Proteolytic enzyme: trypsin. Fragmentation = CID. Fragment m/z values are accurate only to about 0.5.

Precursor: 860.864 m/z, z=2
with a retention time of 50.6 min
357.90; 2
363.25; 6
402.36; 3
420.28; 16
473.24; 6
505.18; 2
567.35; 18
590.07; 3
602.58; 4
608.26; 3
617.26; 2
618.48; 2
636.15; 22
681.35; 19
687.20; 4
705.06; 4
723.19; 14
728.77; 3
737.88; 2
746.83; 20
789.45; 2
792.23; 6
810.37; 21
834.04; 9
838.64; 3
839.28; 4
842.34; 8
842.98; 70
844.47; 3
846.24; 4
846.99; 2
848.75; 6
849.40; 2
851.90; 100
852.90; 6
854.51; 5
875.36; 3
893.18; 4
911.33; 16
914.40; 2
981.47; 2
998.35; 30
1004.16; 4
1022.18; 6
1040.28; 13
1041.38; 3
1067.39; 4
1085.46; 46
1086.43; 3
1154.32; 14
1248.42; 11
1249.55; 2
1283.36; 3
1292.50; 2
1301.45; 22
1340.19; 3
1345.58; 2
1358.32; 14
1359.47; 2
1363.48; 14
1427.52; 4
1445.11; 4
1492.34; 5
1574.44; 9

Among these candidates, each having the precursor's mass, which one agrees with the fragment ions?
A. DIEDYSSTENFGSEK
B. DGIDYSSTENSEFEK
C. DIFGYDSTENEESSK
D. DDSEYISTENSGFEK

Answer: A

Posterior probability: 99%
Identified fragments: 357.90: b3; 363.25: y3; 420.28: y4; 473.24: b4; 567.35: y5; 608.26: a5; 636.15: b5; 681.35: y6; 705.06: b6-H2O; 723.19: b6; 746.83: y13++; 810.37: y7 or b7; 851.90: p-H2O++; 911.33: y8 or b8; 981.47: y9-NH3; 998.35: y9; 1022.18: b9-H2O; 1040.28: b9; 1041.38: b9 M+1; 1067.39: y10-H2O; 1085.46: y10; 1086.43: y10 M+1; 1154.32: b10; 1248.42: y11; 1249.55: y11 M+1; 1283.36: b11-H2O; 1301.45: b11; 1345.58: y12-H2O; 1358.32: b12; 1359.47: b12 M+1; 1363.48: y12; 1427.52: b13-H2O; 1574.44: b14